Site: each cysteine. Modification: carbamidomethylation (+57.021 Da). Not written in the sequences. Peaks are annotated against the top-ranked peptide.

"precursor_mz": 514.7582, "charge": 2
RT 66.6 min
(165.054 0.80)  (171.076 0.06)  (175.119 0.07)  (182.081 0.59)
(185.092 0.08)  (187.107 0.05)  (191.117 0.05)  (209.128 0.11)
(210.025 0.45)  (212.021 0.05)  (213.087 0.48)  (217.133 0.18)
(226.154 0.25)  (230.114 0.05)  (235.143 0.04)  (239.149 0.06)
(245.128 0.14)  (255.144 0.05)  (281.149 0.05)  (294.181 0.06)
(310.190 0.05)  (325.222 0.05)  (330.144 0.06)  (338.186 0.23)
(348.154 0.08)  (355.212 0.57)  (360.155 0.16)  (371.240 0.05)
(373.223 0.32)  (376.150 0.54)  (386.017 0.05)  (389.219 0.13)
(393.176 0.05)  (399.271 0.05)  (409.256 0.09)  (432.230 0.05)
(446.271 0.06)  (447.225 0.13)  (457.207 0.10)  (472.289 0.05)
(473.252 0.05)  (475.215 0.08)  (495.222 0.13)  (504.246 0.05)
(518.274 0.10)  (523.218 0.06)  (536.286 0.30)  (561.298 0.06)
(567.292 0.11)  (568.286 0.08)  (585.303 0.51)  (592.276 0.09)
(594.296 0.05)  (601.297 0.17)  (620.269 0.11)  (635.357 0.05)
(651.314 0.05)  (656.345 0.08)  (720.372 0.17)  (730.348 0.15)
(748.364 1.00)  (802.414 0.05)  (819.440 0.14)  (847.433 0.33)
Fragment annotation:
182.08: y1
281.15: y2
226.15: b2
373.22: b3
585.30: b5
748.36: b6
847.43: b7
209.13: b2-NH3
355.21: b3-H2O
567.29: b5-H2O
730.35: b6-H2O
720.37: a6
819.44: a7
360.16: internal FPD
376.15: internal PDY
457.21: internal PFPD
475.22: internal PDYV
523.22: internal FPDY
620.27: internal PFPDY
Call: KPFPDYVY
Assignment confidence: good
Modified residues: none
Calculated monoisotopic mass: 1027.5015 Da
Matched intensity: 51%
Bond coverage: 5 of 7
Precursor neutral mass: 1027.502 Da
Order not fixed by the main ion series: K1-P2, P4-D5

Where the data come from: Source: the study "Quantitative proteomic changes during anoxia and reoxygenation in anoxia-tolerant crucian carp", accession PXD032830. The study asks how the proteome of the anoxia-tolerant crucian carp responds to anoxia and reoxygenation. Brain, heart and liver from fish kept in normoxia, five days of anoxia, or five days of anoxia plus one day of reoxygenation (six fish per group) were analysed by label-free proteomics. Conditions of this sample: organism: Carassius carassius. Proteins were cut into peptides with trypsin. Data were collected on Q Exactive.